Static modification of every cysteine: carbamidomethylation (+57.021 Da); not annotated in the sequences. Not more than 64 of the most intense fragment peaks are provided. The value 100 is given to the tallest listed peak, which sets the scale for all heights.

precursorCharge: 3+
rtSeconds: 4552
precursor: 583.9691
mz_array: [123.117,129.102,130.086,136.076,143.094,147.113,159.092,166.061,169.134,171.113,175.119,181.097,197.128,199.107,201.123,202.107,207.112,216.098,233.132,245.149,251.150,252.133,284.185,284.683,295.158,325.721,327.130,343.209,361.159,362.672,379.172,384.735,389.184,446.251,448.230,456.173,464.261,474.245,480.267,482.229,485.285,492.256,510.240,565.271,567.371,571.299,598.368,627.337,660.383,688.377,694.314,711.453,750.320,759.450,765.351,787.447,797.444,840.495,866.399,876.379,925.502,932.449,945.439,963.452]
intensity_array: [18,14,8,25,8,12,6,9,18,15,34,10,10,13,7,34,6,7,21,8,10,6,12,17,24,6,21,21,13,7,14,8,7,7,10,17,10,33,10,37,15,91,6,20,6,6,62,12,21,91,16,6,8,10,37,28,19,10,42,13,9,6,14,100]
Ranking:
* [Delta:H(2)C(2)]-HGGTIPVVPTAEFQDR, 0.85
Calculated monoisotopic mass: 1748.8846 Da; Explained intensity: 58%; Backbone bonds with an ion: 10 of 15; Observed mass: 1748.885 Da; Residues whose order the peaks leave open: H1-T4, F13-D15
Matched peaks:
  963.452 y8
  688.377 b7
  492.256 b5
  866.399 y7
  482.229 y8^2+
  765.351 y6
  175.119 y1
  474.245 b5-H2O
  787.447 b8
  295.158 b6^2+
  660.383 a7
  565.271 y4
  169.134 internal-PV-CO
  694.314 y5
  171.113 internal-PT-CO
  945.439 y8-H2O
  379.172 b4
  361.159 b4-H2O
  199.107 internal-PT
  197.128 internal-PV
  464.261 a5
  181.097 internal-PT-H2O
  759.450 a8
  216.098 internal-GGT
  571.299 b6-H2O

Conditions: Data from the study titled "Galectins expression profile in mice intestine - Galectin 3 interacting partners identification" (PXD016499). The sample analysed here came from Mus musculus. Conditions of this sample: strain: C57BL/6; material: jejunum enterocytes. Enzyme: trypsin. The spectra were recorded with HCD fragmentation.